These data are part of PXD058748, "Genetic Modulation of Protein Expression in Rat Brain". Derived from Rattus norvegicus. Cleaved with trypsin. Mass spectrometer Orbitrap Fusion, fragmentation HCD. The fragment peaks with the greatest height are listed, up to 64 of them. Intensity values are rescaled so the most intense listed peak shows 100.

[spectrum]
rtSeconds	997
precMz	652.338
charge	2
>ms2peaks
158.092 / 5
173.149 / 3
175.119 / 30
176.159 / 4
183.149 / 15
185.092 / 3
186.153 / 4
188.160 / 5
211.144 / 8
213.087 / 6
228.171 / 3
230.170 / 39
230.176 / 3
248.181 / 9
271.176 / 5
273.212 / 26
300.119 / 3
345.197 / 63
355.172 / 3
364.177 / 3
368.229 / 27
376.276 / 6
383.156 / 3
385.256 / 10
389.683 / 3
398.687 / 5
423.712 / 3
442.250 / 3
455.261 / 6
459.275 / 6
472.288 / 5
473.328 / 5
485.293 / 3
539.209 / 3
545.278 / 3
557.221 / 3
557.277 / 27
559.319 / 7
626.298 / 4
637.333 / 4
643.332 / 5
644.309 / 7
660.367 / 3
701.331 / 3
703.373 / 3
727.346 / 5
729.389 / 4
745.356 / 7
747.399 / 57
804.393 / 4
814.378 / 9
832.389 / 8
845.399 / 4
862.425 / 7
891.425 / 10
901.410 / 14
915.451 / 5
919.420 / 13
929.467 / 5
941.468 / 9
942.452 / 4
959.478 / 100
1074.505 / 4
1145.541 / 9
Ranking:
- [+229.1629]-DPDSTSSPIR (confident)
Theoretical neutral mass: 1302.6618 Da; Intensity explained: 79%; Backbone bonds with an ion: 8 of 9; Neutral mass: 1302.661 Da; Stretches of unproven order: P8-I9
Matched peaks: 959.48 y9, 345.20 b1, 747.40 y7, 230.17 whole tag, 175.12 y1, 368.23 y3-NH3, 557.28 b3, 183.15 internal PI-CO, 901.41 b7-H2O, 919.42 b7, 385.26 y3, 891.43 a7, 814.38 b6-H2O, 941.47 y9-H2O, 211.14 internal PI, 832.39 b6, 644.31 b4, 559.32 y5, 862.43 y8, 745.36 b5, 213.09 internal PD, 455.26 y4-NH3, 271.18 y2-NH3, 158.09 y1-NH3, 643.33 prec-H2O++, 472.29 y4, 727.35 b5-H2O, 942.45 y9-NH3, 729.39 y7-H2O, 626.30 b4-H2O, 804.39 a6, 845.40 y8-NH3, 185.09 internal SP, 300.12 internal PDS, 660.37 y6, 442.25 b2